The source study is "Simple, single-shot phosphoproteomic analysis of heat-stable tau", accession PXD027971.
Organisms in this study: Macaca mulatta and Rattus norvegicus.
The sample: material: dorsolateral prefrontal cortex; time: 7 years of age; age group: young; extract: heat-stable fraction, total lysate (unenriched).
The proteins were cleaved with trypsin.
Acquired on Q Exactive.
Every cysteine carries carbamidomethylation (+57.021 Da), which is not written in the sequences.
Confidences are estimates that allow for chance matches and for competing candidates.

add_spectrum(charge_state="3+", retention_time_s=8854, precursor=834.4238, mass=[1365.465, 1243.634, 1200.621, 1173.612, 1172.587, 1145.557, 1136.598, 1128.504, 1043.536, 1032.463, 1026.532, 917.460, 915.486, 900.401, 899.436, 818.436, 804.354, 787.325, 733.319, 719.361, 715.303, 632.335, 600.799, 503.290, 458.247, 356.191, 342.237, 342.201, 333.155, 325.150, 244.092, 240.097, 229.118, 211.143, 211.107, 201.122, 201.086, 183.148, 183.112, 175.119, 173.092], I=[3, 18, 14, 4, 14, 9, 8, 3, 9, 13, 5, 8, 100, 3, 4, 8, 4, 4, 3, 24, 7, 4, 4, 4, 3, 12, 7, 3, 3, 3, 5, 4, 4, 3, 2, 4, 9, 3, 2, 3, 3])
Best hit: EVNENFAIDLIAEQPVSEVQTR (confident, 99%)
Monoisotopic mass: 2500.2445 Da
Precursor error: +2.0 ppm
Share of listed intensity explained: 80%
Bond coverage: 14 of 21
Peaks accounted for:
915.486 y8
719.361 y6
1243.634 y11
1172.587 y10
1032.463 b9
201.086 internal AE
1145.557 b10
1043.536 y9
818.436 y7
715.303 b6-H2O
244.092 internal NE
1026.532 y9-NH3
632.335 y5
201.122 a2
787.325 b7-NH3
804.354 b7
899.436 b8-H2O
503.290 y4
229.118 b2
458.247 y8^2+
342.201 internal IDL
733.319 b6
1128.504 b10-NH3
175.119 y1
173.092 internal AE-CO
325.150 b3-H2O
900.401 b8-NH3
333.155 internal NFA
211.107 b2-H2O